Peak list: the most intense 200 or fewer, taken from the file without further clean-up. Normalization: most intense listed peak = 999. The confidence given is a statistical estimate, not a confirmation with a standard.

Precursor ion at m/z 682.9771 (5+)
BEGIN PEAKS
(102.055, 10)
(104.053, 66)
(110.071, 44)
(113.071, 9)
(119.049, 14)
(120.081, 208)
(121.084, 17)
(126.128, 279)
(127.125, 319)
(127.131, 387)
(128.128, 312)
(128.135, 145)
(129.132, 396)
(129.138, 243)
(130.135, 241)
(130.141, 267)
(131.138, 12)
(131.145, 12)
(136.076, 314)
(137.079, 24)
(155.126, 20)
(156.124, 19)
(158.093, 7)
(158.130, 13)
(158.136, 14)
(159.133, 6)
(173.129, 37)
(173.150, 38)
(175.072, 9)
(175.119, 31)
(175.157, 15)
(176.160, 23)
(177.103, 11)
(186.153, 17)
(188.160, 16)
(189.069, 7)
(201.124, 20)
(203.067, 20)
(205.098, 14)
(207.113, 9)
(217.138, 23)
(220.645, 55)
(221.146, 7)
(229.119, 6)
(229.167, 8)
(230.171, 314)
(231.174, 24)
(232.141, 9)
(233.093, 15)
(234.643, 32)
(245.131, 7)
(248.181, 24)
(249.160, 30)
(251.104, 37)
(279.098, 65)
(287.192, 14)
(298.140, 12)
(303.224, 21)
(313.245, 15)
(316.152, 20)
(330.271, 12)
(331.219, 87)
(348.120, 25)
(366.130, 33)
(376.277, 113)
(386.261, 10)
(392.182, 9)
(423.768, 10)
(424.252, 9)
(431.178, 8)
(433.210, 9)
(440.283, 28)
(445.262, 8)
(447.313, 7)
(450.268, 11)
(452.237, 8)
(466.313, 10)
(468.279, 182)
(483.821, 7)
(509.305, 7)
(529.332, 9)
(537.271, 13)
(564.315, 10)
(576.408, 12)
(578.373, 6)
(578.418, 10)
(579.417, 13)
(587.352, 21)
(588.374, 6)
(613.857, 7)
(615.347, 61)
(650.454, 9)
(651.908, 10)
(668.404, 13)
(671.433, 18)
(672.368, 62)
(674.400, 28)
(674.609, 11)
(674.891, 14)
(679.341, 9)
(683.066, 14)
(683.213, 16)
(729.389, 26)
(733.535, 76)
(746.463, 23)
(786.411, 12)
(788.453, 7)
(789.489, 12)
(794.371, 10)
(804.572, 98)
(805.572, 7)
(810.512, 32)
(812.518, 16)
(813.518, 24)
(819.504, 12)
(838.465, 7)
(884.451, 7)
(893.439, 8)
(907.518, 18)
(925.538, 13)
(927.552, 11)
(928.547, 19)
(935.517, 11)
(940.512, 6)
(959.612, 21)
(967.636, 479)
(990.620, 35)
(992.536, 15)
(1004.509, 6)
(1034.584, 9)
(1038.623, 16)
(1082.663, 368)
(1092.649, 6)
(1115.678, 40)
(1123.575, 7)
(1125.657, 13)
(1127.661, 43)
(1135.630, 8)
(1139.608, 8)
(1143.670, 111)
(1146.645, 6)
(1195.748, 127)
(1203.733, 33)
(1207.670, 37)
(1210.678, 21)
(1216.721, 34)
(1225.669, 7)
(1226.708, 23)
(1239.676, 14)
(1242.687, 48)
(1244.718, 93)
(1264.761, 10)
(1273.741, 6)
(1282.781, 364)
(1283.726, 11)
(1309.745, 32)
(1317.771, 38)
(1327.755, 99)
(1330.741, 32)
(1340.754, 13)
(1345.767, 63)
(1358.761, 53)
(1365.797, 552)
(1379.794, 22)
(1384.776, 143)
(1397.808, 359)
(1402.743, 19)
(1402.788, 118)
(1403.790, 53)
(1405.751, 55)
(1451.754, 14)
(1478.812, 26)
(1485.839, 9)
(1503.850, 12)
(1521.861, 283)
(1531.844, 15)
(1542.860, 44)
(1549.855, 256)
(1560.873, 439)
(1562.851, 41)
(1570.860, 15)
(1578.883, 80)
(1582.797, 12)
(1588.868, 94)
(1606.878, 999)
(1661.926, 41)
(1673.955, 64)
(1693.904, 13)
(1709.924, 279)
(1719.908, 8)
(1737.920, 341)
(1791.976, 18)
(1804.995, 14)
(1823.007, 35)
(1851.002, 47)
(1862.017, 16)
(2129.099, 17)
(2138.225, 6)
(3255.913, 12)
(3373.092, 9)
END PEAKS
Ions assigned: y1 = 376.277 | y2 = 733.535 | y3 = 804.572 | y4 = 967.636 | y5 = 1082.663 | y6 = 1195.748 | y7 = 1282.781 | y8 = 1397.808 | y9 = 1560.873 | y10 = 1673.955 | y11 = 1804.995 | y12 = 1862.017 | b1 = 331.219 | b2 = 468.279 | b2++ = 234.643 | b3 = 615.347 | b4 = 672.368 | b5 = 729.389 | b6 = 786.411 | b7 = 1143.670 | b8 = 1244.718 | b9 = 1345.767 | b10 = 1402.788 | b11 = 1549.855 | b12 = 1606.878 | b13 = 1737.920 | b14 = 1851.002 | b16 = 2129.099 | y7-H2O = 1264.761 | y8-H2O = 1379.794 | y9-H2O = 1542.860 | b2-H2O = 450.268 | b7-H2O = 1125.657 | b8-H2O = 1226.708 | b8-H2O++ = 613.857 | b9-H2O = 1327.755 | b10-H2O = 1384.776 | b11-H2O = 1531.844 | b12-H2O = 1588.868 | b13-H2O = 1719.908 | a1 = 303.224 | a2 = 440.283 | a3 = 587.352 | a7 = 1115.678 | a8 = 1216.721 | a9 = 1317.771 | a11 = 1521.861 | a12 = 1578.883 | a13 = 1709.924 | a14 = 1823.007 | internal SL-CO = 173.129 | internal DS-CO = 175.072 | internal FG-CO = 177.103 | internal GM = 189.069 | internal SL = 201.124 | internal DS = 203.067 | internal FG = 205.098 | internal MI-CO = 217.138 | internal LD = 229.119 | internal MI = 245.131 | internal YD-CO = 251.104 | internal YD = 279.098 | internal DSL-H2O = 298.140 | internal DSL = 316.152 | internal YDS-H2O = 348.120 | internal YDS = 366.130 | internal IYD = 392.182 | internal DSLD = 431.178 | internal GGGK(tmt) = 529.332 | Imm-M = 104.053 | Imm-H = 110.071 | Imm-F = 120.081 | Imm-Y = 136.076 | intact tag = 230.171 | tag reporter = 126.128 | tag reporter = 127.125 | tag reporter = 127.131 | tag reporter = 128.128 | tag reporter = 128.135 | tag reporter = 129.132 | tag reporter = 129.138 | tag reporter = 130.135 | tag reporter = 130.141 | tag reporter = 131.138 | tag reporter = 131.145 | Imm-F 13C = 121.084 | Imm-Y 13C = 137.079 | intact tag 13C = 231.174 | y3 13C = 805.572 | b10 13C = 1403.790
Likeliest peptide: (tmt)-THFGGGK(tmt)TTGFGMIYDSLDYAK(tmt)K(tmt) - firm
Mods: a TMT 6/10/11-plex tag on the N-terminus, a TMT 6/10/11-plex tag on K7, a TMT 6/10/11-plex tag on K22 and a TMT 6/10/11-plex tag on K23; Cleavages seen: 22 of 22; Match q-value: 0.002; Source protein: Small ribosomal subunit protein eS24 (RPS24, P62847); Residues: 62-84

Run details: Organism(s): Homo sapiens. Recorded for this sample: strain: iPSC line with NKX2-1 GFP and SFTPC tdTomato reporters; material: iPSC-derived alveolar epithelial type 2 cells; genotype: doxycycline-inducible KRAS G12D in AAVS1; extract: whole proteome; tmt mix: doxycycline vs vehicle. Protein digestion was performed with trypsin. Which instrument? Q Exactive HF-X. The peak lists were processed by MaxQuant, which moves fragments of known charge to their 1+ m/z.